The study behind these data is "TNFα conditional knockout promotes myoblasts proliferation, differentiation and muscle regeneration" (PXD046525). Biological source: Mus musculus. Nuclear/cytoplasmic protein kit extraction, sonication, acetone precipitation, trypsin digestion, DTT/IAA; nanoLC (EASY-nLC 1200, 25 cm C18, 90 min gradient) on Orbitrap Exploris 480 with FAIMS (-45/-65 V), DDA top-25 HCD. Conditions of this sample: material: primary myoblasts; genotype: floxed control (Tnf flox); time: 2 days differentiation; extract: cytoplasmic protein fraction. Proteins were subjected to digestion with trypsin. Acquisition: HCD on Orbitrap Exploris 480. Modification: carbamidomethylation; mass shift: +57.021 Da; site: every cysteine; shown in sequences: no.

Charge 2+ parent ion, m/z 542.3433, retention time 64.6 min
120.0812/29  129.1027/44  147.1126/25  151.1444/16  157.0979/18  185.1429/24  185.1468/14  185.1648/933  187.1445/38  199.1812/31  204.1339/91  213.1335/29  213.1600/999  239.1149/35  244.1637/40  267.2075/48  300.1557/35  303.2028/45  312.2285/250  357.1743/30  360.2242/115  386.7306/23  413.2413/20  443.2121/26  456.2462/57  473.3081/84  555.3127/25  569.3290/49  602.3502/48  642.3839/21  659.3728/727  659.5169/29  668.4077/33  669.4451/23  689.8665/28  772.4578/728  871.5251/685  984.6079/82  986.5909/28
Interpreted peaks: 129.1027 y1-H2O, 147.1126 y1, 157.0979 internal GV, 185.1648 a2, 204.1339 y2, 213.1600 b2, 300.1557 internal IGE, 303.2028 y3, 312.2285 b3, 357.1743 internal GELG, 360.2242 y4, 386.7306 y8 2+, 413.2413 internal IGEL, 473.3081 y5, 602.3502 y6, 659.3728 y7, 772.4578 y8, 871.5251 y9, 984.6079 y10
Peptide: VLVIGELGVGK
Conf.: very strong
Formula: C50H90N12O14
Monoisotopic mass: 1082.6699 Da
Precursor error: +1.9 ppm
Share of listed intensity explained: 89%
Protein match: Ras-related protein Rab-32 (Rab32, Q9CZE3)
Protein positions: 26-36
Taxon: Mus musculus
Residues the ladder does not order: none